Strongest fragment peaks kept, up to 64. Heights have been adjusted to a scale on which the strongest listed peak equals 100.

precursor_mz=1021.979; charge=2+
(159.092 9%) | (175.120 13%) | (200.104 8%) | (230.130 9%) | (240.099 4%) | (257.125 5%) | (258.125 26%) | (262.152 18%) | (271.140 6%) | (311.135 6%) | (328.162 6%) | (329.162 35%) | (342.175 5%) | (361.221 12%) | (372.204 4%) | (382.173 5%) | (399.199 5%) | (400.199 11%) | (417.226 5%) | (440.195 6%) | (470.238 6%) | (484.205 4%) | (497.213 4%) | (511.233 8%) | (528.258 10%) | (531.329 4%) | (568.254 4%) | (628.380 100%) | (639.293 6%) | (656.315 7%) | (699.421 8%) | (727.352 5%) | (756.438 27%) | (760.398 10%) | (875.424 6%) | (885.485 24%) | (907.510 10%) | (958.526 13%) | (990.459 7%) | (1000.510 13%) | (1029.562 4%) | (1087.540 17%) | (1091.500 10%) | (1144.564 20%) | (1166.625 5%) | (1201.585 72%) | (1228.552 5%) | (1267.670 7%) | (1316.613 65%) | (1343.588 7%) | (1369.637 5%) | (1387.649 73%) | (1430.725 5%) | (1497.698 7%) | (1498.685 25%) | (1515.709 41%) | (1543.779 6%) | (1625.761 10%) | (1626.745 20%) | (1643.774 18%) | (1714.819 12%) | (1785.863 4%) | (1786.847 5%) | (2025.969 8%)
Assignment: WAAAQQADGGSDEGAPGLVSR
Certainty: firm, 99%
Formula: C85H131N27O32
Theoretical neutral mass: 2041.9453 Da
Intensity explained: 83%
Bonds covered: 18 of 20
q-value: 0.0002
Protein match: L-cysteine:1D-myo-inositol 2-amino-2-deoxy-alpha-D-glucopyranoside ligase (mshC, A0ABY3Z9M7)
Residues the ladder does not order: W1-A2, G17-L18
Interpreted peaks: {"y6": 628.380, "y15": 1387.649, "y13": 1201.585, "y14": 1316.613, "y16": 1515.709, "b3": 329.162, "y8": 756.438, "b2": 258.125, "y16-NH3": 1498.685, "y9": 885.485, "y12": 1144.564, "y17-NH3": 1626.745, "y2": 262.152, "y17": 1643.774, "y11": 1087.540, "y1": 175.120, "y10": 1000.510, "y3": 361.221, "y18": 1714.819, "b4": 400.199, "y17-H2O": 1625.761, "b5": 528.258, "a2": 230.130, "immonium W": 159.092, "y7": 699.421, "b5-NH3": 511.233, "internal-AQ": 200.104, "b6": 656.315, "y16-H2O": 1497.698, "internal-AAQ": 271.140, "b6-NH3": 639.293, "internal-AQQ": 328.162, "internal-AAQQ": 399.199, "internal-QQ": 257.125, "b7": 727.352, "y15-H2O": 1369.637, "a4": 372.204, "y5": 531.329}

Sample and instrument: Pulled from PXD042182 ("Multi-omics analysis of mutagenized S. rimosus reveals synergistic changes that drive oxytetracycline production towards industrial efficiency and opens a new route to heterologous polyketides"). Species of origin: Streptomyces rimosus subsp. rimosus. Conditions of this sample: material: cells. Peptides were produced with trypsin as the protease. For these measurements the instrument was Q Exactive HF. The peak lists were processed by MaxQuant, which moves fragments of known charge to their 1+ m/z.